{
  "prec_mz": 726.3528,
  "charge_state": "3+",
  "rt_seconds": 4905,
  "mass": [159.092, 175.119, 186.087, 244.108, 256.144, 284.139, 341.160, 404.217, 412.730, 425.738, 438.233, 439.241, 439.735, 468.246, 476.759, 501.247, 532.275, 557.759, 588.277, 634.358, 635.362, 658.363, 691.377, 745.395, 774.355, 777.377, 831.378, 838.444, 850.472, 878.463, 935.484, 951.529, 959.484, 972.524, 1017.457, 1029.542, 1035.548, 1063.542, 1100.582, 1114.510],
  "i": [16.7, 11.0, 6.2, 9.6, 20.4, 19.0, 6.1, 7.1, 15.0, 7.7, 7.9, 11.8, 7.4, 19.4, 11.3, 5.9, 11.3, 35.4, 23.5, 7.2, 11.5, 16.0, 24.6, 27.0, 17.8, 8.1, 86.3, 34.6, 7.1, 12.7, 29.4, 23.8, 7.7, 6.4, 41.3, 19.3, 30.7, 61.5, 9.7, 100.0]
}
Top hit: GGPGR(+14.02)PVGWGQPWGWSYYR
Reliability: fairly high
Modified residues: methylation on R5
Calculated mass: 2176.0391 Da
Stretches of unproven order: G1-R5, P6-V7, G8-W9
Assigned peaks: 159.092 -> Imm-W; 175.119 -> y1; 186.087 -> internal-GQ; 244.108 -> internal-GW; 256.144 -> internal-PW-CO; 284.139 -> internal-PW; 341.160 -> internal-PWG; 439.241 -> b5; 439.735 -> b9^2; 468.246 -> b10^2; 501.247 -> y3; 532.275 -> b11^2; 557.759 -> y8^2; 588.277 -> y4; 635.362 -> b7; 774.355 -> y5; 831.378 -> y6; 850.472 -> a9; 878.463 -> b9; 935.484 -> b10; 1017.457 -> y7; 1035.548 -> a11; 1063.542 -> b11; 1114.510 -> y8

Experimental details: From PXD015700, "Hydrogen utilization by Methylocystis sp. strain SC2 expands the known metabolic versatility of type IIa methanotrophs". The sample is from Methylocystis hydrogenophila. Peptides were generated by digestion with trypsin. Analysis was carried out on Q Exactive.